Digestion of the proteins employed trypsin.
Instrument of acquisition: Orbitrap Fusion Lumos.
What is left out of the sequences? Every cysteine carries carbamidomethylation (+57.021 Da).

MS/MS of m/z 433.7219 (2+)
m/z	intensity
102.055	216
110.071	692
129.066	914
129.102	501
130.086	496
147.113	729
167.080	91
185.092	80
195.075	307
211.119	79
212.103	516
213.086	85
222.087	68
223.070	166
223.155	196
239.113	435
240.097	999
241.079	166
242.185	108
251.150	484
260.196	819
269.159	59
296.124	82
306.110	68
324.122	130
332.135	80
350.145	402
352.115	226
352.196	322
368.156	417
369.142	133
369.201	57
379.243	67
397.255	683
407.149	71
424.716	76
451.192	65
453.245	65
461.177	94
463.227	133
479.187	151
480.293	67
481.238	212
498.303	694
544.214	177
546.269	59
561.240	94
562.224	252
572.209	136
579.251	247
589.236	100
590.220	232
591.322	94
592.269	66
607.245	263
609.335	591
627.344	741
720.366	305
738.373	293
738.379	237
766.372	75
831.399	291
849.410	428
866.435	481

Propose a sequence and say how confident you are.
{"[-17.0265]-QQETHLK": "secure"}

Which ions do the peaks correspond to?
102.055 (imm E), 110.071 (imm H), 129.102 (y1-H2O+), 130.086 (y1-NH3+), 147.113 (y1+), 211.119 (int TH-CO), 212.103 (a2+), 222.087 (b2-H2O+), 223.070 (b2-NH3+), 223.155 (int HL-CO), 239.113 (int TH), 240.097 (b2+), 242.185 (y2-H2O+), 251.150 (int HL), 260.196 (y2+), 350.145 (int ETH-H2O), 352.115 (b3-NH3+), 352.196 (int THL), 368.156 (int ETH), 369.142 (b3+), 369.201 (y6-H2O++), 379.243 (y3-H2O+), 397.255 (y3+), 424.716 (parent-H2O++), 480.293 (y4-H2O+), 481.238 (int ETHL), 498.303 (y4+), 579.251 (a5+), 589.236 (b5-H2O+), 590.220 (b5-NH3+), 607.245 (b5+), 609.335 (y5-H2O+), 627.344 (y5+), 738.379 (y6-NH3+), 866.435 (parent+)

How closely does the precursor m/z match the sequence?
The deviation from the calculated m/z of 433.7220 is -0.2 ppm.

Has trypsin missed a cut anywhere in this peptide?
Count: 0.